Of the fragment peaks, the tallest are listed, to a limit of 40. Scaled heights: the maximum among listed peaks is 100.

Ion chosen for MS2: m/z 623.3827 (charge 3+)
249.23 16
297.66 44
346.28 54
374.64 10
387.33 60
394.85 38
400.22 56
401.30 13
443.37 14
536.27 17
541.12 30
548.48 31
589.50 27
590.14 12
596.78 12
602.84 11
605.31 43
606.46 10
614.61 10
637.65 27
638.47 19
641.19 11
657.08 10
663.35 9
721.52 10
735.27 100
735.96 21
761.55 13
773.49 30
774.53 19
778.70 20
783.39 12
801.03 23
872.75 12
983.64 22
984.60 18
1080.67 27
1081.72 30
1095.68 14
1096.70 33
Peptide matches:
1. [+229.1629]-GLPPPPPPLPPPLPPR, 90%
PTMs: a TMT 6/10/11-plex tag on the N-terminus; Elemental formula: C89[13C]4H147N20[15N]O19; Precursor mass error: -1.3 ppm; Cleavages seen: 6 of 15; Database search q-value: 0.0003; Source protein: Probable E3 ubiquitin-protein ligase DTX3 (DTX3, Q8N9I9); Position in protein: 137-152; Organism: Homo sapiens; Residues the ladder does not order: G1-L2, P8-L9, P11-R16
Assigned peaks: b5++ (346.28), y7++ (387.33), b6++ (394.85), b2 (400.22), b2 isotope (401.30), y10++ (541.12), b9++ (548.48), y11++ (589.50), b10++ (596.78), y14++ (735.27), y7 (773.49), y7 isotope (774.53), y9 (983.64), y10 (1080.67), b9 (1095.68)

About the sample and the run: Derived from Homo sapiens. Protein digestion was performed with trypsin. Spectra from Orbitrap Fusion, fragmentation method CID. Fragment tolerance: 0.5 m/z.